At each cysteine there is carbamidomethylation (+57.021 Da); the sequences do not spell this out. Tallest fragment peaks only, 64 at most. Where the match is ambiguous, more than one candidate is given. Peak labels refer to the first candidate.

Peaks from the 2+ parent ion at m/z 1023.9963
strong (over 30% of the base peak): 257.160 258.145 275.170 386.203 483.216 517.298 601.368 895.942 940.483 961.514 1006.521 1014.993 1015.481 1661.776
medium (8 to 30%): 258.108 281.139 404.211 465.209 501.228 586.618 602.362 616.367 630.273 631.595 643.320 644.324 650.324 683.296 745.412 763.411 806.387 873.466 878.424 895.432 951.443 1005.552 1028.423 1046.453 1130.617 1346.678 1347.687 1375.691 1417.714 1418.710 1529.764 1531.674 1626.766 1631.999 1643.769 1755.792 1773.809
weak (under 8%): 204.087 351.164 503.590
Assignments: 275.170 [y2]; 404.211 [y3]; 517.298 [y4]; 616.367 [y5]; 873.466 [y7]; 1130.617 [y9]; 1346.678 [y11]; 1417.714 [y12]; 1661.776 [y14]; 895.432 [y15++]; 258.108 [b2]; 386.203 [b3]; 501.228 [b4]; 630.273 [b5]; 1643.769 [b14]; 257.160 [y2-H2O]; 258.145 [y2-NH3]; 483.216 [b4-H2O]; 683.296 [b6-H2O]; 1028.423 [b9-H2O]; 1626.766 [b14-NH3]; 1755.792 [b15-NH3]; 1014.993 [parent-H2O++]; 1015.481 [parent-NH3++]; 1347.687 [y11 iso1]; 1418.710 [y12 iso1]
Ranking:
- EQKDEASEEKEQVLEQK, probability 0.99
Molecular formula: C84H139N23O36
Theoretical neutral mass: 2045.9753 Da
Precursor error: +1.3 ppm
Intensity explained: 60%
Bond coverage: 11 of 16
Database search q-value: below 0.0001
Protein match: Microtubule-associated protein 1A (Map1a, Q9QYR6)
Position in protein: 1510-1526
Organism: Mus musculus

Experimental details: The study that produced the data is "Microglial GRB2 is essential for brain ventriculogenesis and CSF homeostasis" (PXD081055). Material from Mus musculus was analysed. Experimental condition: material: whole brain; genotype: microglia-specific Grb2 knockout (Cx3cr1-Cre Grb2 fl/fl); health: hydrocephalus. The protease here was trypsin. MS2 spectra: HCD, acquired on Q Exactive Plus.